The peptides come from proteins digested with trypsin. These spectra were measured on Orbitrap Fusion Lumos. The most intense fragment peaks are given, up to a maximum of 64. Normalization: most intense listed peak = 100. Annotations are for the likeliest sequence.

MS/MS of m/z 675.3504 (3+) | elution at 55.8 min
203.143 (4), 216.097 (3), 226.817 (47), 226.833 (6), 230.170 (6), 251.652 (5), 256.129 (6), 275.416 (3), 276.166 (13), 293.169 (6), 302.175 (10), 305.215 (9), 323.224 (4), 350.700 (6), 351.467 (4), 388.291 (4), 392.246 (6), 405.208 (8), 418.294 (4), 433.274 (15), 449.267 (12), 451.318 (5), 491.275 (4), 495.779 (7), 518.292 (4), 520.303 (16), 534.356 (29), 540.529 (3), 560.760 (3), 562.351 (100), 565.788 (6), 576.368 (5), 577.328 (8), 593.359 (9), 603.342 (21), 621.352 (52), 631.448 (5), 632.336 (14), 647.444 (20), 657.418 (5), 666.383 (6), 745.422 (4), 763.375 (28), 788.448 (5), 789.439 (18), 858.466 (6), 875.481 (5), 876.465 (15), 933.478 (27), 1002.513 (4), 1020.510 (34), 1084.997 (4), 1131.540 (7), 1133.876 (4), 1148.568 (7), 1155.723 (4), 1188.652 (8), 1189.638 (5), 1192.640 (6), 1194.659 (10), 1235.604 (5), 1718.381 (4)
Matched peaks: 276.166 = y2; 405.208 = y3; 518.292 = y4; 632.336 = y5; 763.375 = y6; 933.478 = y8; 1020.510 = y9; 1235.604 = y11; 433.274 = b1; 520.303 = b2; 621.352 = b3; 789.439 = b5; 876.465 = b6; 565.788 = y10-H2O++; 603.342 = b3-H2O; 858.466 = b6-H2O; 593.359 = a3; 216.097 = int. SQ; 256.129 = int. PAS; 305.215 = cleaved tag
Top hit: (+304.21)-QSTPASQSGLMNIETR
Confidence: high, 99%
Mods: a TMTpro tag on the N-terminus | Elemental formula: C77[13C]7H143N23[15N]2O30S | Share of listed intensity explained: 43% | Cleavages seen: 12 of 15 | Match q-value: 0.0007 | Residues the ladder does not order: P4-A5, G9-L10, T15-R16